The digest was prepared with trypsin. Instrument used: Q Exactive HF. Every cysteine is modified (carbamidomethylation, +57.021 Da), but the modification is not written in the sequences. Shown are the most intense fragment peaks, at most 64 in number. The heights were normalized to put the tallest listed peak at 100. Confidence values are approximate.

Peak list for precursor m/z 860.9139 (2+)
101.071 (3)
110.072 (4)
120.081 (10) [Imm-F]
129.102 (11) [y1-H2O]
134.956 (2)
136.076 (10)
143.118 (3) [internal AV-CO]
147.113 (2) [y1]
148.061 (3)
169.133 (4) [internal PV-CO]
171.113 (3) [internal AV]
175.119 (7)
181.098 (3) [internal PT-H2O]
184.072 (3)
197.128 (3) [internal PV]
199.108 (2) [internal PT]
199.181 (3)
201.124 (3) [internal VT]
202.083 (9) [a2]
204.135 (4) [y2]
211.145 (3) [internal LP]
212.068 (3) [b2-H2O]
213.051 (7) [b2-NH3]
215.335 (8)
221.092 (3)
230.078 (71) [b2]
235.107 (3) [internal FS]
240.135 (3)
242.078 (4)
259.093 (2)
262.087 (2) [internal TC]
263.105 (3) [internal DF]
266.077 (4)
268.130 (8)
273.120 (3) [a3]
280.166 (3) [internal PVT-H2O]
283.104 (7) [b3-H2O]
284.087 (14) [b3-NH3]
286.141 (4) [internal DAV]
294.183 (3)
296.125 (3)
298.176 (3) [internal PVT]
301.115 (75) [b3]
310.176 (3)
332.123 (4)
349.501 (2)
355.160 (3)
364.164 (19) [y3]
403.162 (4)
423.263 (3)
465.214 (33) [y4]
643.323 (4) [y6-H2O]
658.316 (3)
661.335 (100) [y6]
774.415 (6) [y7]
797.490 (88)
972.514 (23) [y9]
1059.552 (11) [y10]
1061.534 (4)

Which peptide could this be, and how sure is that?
{"NDAVDFSPTLPVTCGK": "99%"}

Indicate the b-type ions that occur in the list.
b2 and b3.

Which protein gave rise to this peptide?
Sp110 nuclear body protein (Sp110, Q8BVK9), residues 353 to 368; it is shared, with other genes numbering 1.